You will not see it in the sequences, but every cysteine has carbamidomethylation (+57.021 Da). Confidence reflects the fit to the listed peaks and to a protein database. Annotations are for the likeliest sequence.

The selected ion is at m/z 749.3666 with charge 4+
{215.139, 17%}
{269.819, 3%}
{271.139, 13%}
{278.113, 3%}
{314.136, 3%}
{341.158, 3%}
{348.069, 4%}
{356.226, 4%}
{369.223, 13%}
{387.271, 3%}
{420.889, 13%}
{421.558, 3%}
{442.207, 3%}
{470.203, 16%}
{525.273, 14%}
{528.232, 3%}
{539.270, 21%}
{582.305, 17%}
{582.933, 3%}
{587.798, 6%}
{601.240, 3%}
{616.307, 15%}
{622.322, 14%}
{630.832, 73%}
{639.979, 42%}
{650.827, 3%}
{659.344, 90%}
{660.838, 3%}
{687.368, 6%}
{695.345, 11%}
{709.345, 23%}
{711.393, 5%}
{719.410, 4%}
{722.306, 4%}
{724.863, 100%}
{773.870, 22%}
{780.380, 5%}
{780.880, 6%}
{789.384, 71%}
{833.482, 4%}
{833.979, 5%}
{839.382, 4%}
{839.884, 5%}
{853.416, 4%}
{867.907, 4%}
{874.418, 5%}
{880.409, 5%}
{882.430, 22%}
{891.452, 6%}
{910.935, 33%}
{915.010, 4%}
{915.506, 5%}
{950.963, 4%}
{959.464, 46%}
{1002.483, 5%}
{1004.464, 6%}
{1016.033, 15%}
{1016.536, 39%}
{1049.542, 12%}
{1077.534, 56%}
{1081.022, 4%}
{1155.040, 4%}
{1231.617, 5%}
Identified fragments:
724.863 → y13^2
659.344 → y12^2
630.832 → y11^2
789.384 → y14^2
1077.534 → b8
959.464 → y17^2
639.979 → y17^3
910.935 → y16^2
709.345 → b11^2
773.870 → b12^2
882.430 → y15^2
539.270 → b8^2
582.305 → y10^2
470.203 → PGWE internal
616.307 → b10^2
622.322 → y11-NH3^2
525.273 → y9-NH3^2
369.223 → y3
420.889 → y11^3
1049.542 → y9-NH3
780.880 → y14-NH3^2
587.798 → b9^2
687.368 → b5
891.452 → b7
839.884 → b13^2 isotope
780.380 → y14-H2O^2
1231.617 → b10
874.418 → b7-NH3
880.409 → y23^3
950.963 → y17-NH3^2
867.907 → b14^2
356.226 → b2
1081.022 → y19^2
839.382 → b13^2
601.240 → PGWEM internal
650.827 → y12-NH3^2
528.232 → HFGW internal
341.158 → GWP internal
Interpretation: LK(gg)HGHFGWPGWEMGPPGNWSPRPPR
Estimated confidence: 0.99
Mods: a diglycine remnant of ubiquitin on K2
Monoisotopic mass: 2993.4409 Da
Mass error: -1.2 ppm
Cleavages seen: 13 of 24
Protein match: Sequestosome-1 (Sqstm1, Q64337)
Location: 188-212
Taxon: Mus musculus

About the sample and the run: Material from Mus musculus was analysed. Sample conditions: material: macrophages; treatment: lipopolysaccharide; extract: K-ε-GG ubiquitin remnant peptide enrichment. Cleavage enzyme: trypsin. Run on Q Exactive, fragmented with HCD.